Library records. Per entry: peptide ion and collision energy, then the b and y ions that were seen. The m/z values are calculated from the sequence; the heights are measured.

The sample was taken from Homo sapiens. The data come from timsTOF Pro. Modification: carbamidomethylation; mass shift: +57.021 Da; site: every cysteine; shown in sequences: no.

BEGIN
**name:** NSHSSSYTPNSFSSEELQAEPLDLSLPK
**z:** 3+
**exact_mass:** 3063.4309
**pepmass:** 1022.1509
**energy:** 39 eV
#MZ	I (%)	assignment
244.166	100.0	y2
557.366	58.4	y5
600.237	50.3	b6
655.276	7.3	b12++
662.380	51.1	y12++
864.348	26.3	b8
871.350	63.5	b16++
882.529	63.5	y8
927.892	91.3	b17++
991.922	55.5	b18++
1011.572	50.3	y9
1027.440	55.5	b19++
1082.609	86.9	y10
1091.962	63.5	b20++
1151.576	73.0	y21++
1162.476	47.4	b11
1197.030	31.4	b22++
1210.668	24.8	y11
END

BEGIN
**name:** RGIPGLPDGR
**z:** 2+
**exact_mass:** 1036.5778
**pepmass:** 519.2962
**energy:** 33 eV
#MZ	I (%)	assignment
232.140	100.0	y2
481.288	73.8	b5
557.304	35.2	y5
594.372	55.2	b6
614.326	40.7	y6
711.378	44.8	y7
806.452	60.0	b8
824.462	33.1	y8
881.484	13.1	y9
END

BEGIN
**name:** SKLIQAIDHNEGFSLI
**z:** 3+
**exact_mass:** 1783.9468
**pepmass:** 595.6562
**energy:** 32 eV
#MZ	I (%)	assignment
329.218	62.9	b3
442.302	91.4	b4
560.809	88.7	b10++
570.361	14.6	b5
625.330	47.7	b11++
653.841	100.0	b12++
727.375	59.6	b13++
754.482	68.2	b7
770.891	55.0	b14++
827.433	41.1	b15++
1144.563	34.4	y10
END

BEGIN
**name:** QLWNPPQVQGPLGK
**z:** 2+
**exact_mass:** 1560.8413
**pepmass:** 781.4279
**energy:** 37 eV
#MZ	I (%)	assignment
317.218	88.3	y3
414.271	64.1	y4
428.229	92.2	b3
471.293	100.0	y5
542.272	80.5	b4
599.351	54.7	y6
639.325	30.5	b5
826.478	51.6	y8
864.436	54.7	b7
923.531	35.9	y9
1020.584	52.3	y10
1134.627	64.1	y11
1320.706	29.7	y12
END